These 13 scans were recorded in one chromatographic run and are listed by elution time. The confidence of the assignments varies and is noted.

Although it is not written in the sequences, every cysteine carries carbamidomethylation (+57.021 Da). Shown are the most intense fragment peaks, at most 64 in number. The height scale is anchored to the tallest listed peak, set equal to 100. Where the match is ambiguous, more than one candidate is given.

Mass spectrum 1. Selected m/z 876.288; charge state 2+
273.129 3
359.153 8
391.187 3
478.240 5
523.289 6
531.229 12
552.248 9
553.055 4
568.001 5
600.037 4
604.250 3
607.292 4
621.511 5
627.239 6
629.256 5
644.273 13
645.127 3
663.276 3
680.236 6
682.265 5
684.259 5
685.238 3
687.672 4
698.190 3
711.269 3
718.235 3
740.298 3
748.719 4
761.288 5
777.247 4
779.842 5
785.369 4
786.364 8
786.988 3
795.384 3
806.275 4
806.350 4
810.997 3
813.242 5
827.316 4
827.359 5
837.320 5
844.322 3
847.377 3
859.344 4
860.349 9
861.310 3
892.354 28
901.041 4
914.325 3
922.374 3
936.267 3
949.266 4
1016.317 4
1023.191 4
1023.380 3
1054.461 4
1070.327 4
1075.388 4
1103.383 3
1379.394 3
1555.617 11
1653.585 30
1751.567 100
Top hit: unidentified

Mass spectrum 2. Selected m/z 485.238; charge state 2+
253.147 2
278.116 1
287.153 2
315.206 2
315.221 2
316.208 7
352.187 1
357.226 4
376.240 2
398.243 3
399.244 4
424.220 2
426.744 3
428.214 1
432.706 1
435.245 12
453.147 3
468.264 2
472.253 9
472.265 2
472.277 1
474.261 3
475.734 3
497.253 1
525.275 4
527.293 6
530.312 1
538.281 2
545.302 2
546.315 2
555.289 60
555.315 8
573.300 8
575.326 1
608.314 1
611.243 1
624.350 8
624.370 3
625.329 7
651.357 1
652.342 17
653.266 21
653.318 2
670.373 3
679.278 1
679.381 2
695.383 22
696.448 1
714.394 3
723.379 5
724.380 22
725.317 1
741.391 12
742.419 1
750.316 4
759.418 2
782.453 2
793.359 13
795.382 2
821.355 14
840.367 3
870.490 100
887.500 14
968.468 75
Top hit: no confident match

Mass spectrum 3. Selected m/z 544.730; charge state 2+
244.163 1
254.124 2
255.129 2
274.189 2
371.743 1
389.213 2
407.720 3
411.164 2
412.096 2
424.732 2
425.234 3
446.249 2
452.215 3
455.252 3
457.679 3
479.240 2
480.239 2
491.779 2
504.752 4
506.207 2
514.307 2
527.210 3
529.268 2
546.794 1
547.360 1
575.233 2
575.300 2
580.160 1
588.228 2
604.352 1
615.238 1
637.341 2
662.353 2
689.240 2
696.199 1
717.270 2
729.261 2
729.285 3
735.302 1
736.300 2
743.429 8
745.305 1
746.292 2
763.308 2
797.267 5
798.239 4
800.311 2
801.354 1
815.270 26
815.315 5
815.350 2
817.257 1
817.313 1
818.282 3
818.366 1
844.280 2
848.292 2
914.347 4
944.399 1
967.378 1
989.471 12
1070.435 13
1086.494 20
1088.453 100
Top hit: NRY(ph)GEDVR - very low, 30%; or none of these - moderate, 70%
Interpreted peaks:
- 274.189: y2
- 389.213: y3
- 815.270: b6
- 914.347: b7
- 457.679: b7²⁺
- 800.311: y6-H2O
- 254.124: b2-NH3
- 797.267: b6-H2O
- 798.239: b6-NH3
- 1088.453: p

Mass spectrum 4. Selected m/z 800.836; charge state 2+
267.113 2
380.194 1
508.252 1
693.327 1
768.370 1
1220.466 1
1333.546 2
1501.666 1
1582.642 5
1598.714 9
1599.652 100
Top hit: unidentified

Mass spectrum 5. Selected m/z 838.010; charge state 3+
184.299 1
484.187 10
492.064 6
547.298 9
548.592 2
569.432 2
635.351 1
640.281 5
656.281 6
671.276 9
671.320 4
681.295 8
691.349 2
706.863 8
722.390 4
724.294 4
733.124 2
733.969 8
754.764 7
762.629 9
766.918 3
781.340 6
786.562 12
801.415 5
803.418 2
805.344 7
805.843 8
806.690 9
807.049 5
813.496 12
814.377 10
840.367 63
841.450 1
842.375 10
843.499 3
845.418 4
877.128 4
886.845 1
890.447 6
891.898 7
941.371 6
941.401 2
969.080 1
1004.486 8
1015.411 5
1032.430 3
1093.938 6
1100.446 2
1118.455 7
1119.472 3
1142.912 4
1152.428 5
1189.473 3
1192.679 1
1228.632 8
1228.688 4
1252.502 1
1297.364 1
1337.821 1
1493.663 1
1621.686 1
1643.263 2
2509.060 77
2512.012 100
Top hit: no reliable match

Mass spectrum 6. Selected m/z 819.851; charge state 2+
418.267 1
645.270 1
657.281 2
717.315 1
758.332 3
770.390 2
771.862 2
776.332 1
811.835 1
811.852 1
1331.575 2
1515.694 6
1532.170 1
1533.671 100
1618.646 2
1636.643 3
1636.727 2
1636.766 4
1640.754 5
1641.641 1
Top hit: unknown

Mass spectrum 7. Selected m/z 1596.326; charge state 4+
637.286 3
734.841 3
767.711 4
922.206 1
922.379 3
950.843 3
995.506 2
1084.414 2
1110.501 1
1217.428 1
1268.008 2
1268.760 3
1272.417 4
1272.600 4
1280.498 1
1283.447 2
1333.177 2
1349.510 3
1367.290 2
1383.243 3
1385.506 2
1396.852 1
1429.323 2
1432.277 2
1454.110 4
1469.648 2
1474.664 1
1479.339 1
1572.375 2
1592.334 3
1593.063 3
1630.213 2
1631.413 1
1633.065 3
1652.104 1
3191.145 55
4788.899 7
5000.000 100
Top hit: not identified

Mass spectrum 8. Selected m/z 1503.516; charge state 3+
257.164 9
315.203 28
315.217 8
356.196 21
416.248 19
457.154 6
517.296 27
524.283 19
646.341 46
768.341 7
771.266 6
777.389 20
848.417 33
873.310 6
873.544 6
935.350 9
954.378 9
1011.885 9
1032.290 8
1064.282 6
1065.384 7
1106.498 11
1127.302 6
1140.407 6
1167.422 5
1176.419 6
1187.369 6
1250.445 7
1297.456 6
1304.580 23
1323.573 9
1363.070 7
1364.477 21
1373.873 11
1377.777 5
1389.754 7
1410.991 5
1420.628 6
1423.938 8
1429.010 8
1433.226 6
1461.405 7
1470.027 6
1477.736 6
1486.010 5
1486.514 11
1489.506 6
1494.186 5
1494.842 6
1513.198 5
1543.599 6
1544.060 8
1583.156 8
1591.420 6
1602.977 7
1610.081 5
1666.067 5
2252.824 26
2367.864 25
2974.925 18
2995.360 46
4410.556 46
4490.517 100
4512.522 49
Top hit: none found

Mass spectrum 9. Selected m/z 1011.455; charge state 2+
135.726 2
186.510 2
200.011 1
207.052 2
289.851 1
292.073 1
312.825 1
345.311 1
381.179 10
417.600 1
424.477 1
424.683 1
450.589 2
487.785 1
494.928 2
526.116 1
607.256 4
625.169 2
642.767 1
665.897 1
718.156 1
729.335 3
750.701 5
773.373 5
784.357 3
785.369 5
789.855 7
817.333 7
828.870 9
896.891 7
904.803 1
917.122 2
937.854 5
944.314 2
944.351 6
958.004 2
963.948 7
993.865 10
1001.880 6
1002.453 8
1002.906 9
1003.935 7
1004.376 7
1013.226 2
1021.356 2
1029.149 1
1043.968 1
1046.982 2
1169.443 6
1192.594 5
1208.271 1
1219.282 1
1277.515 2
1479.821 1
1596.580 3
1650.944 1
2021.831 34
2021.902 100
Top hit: unidentified

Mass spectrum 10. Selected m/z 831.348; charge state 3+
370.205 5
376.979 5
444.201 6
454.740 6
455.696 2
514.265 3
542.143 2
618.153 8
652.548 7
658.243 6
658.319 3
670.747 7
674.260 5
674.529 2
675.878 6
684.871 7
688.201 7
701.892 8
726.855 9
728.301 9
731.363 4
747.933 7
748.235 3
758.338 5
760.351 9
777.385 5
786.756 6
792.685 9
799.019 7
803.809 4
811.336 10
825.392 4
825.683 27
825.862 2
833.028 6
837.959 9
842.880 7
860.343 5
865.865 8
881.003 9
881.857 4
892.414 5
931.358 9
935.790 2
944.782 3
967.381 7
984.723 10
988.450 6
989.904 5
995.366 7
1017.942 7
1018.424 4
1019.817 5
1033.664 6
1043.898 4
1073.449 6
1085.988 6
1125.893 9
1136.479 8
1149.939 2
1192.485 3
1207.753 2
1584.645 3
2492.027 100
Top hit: not identified

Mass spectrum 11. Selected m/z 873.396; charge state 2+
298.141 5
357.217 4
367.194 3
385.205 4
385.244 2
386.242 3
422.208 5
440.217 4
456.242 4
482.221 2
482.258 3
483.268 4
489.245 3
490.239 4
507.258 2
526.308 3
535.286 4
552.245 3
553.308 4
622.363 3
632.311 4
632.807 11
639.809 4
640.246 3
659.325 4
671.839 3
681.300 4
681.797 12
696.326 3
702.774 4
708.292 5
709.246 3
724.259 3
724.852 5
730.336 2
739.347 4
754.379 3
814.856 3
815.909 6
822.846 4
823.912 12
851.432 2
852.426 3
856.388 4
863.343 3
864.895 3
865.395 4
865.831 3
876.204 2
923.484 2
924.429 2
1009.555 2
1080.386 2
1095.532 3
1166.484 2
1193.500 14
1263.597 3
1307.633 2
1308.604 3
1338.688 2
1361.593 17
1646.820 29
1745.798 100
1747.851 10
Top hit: PSSIPAPAEAEAWS(ph)PR - very low, 30%; or NLVEPSLS(ph)SFDMAQK - very low, 10%; or NLVEPSLSS(ph)FDMAQK - very low, 10%; or none of these - low, 50%
Interpreted peaks, taking the likeliest candidate:
- 1193.500: y10
- 1361.593: y12
- 681.300: y12²⁺
- 385.205: b4
- 482.258: b5
- 553.308: b6
- 1307.633: b13
- 1095.532: y10-H3PO4
- 632.311: y12-H3PO4²⁺
- 367.194: b4-H2O
- 535.286: b6-H2O
- 357.217: a4
- 864.895: p-NH3²⁺
- 1745.798: p
- 865.395: p-NH3²⁺+i

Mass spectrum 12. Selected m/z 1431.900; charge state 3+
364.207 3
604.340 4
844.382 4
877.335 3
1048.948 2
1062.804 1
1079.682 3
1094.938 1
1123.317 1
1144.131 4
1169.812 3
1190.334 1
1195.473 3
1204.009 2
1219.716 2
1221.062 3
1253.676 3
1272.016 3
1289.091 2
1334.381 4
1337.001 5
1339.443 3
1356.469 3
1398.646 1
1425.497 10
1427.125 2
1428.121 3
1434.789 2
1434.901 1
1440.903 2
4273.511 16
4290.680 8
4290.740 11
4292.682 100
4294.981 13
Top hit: not identified

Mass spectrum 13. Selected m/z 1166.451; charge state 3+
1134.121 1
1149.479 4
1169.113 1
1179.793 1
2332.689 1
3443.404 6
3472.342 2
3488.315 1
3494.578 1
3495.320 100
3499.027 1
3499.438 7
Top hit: no confident match

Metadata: The biological source of the sample is Homo sapiens. Recorded for this sample: strain: HEK293T; material: cell lysate; extract: TiO2 phosphopeptide enrichment. Digest: trypsin.